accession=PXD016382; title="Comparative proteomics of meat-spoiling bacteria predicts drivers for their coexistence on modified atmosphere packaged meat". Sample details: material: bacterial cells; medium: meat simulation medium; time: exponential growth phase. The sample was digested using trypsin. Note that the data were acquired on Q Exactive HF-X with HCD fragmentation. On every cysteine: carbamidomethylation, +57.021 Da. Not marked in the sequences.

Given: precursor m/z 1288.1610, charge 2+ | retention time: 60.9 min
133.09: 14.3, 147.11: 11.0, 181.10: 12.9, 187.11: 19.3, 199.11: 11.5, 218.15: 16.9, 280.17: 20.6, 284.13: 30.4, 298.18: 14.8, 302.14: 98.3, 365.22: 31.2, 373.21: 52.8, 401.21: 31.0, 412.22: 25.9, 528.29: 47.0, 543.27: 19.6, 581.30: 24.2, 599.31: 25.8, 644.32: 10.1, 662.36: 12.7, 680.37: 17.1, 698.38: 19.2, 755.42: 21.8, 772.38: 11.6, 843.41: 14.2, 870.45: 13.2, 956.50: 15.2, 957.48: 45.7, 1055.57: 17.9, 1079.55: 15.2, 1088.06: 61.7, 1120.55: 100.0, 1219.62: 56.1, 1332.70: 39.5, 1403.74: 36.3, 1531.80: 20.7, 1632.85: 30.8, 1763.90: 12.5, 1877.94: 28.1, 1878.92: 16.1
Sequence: VSDVPTVNMTQALVYSDNIYFAK
Confidence: 0.99
Mods: none
Molecular formula: C116H179N27O37S
Theoretical neutral mass: 2574.2676 Da
Matched intensity: 91%
Species: Carnobacterium divergens
Order taken from the database: V1-S2, P5-T6, N18-I19
Ion assignments:
133.09: 14.3 unknown, 147.11: 11.0 y1, 181.10: 12.9 PT-18 internal, 187.11: 19.3 b2, 199.11: 11.5 PT internal, 218.15: 16.9 y2, 280.17: 20.6 VPT-18 internal, 284.13: 30.4 b3-18, 298.18: 14.8 VPT internal, 302.14: 98.3 b3, 365.22: 31.2 y3, 373.21: 52.8 a4, 401.21: 31.0 b4, 412.22: 25.9 PTVN internal, 528.29: 47.0 y4, 543.27: 19.6 PTVNM internal, 581.30: 24.2 b6-18, 599.31: 25.8 b6, 644.32: 10.1 PTVNMT internal, 662.36: 12.7 unknown, 680.37: 17.1 b7-18, 698.38: 19.2 b7, 755.42: 21.8 y6, 772.38: 11.6 unknown, 843.41: 14.2 unknown, 870.45: 13.2 y7, 956.50: 15.2 unknown, 957.48: 45.7 y8, 1055.57: 17.9 unknown, 1079.55: 15.2 y19-17^2, 1088.06: 61.7 y19^2, 1120.55: 100.0 y9, 1219.62: 56.1 y10, 1332.70: 39.5 y11, 1403.74: 36.3 y12, 1531.80: 20.7 y13, 1632.85: 30.8 y14, 1763.90: 12.5 y15, 1877.94: 28.1 y16, 1878.92: 16.1 unknown